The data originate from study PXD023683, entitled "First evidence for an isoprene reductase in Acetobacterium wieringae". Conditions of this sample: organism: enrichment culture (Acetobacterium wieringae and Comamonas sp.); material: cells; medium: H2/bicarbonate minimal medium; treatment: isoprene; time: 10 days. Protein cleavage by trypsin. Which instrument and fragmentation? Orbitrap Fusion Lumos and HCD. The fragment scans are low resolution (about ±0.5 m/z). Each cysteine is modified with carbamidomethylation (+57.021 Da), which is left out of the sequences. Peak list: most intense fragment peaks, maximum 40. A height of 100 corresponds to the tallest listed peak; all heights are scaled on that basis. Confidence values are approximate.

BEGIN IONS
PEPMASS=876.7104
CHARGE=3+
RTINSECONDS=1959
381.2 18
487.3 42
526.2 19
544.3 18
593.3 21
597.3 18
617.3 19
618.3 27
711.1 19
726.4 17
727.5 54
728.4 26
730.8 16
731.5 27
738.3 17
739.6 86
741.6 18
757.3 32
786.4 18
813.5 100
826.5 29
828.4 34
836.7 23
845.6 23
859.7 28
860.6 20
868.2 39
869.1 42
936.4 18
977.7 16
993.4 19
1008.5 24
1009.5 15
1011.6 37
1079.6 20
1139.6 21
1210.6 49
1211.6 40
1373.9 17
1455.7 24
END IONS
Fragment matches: y9 = 977.7; y12++ +GVV = 617.3; b6 = 726.4; b10 = 1210.6; b13++ +DAG = 727.5; b15++ +VV = 826.5; b18++ +NQE = 1011.6; b10 13C = 1211.6
Sequence: EGNDFYHEMSDAGVVNQESLGDSK
Confidence in the match: 90%
Chemical formula: C109H162N30O44S; Error: +0.4 ppm; Bond coverage: 6 of 23; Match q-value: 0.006; Observed mass: 2627.109 Da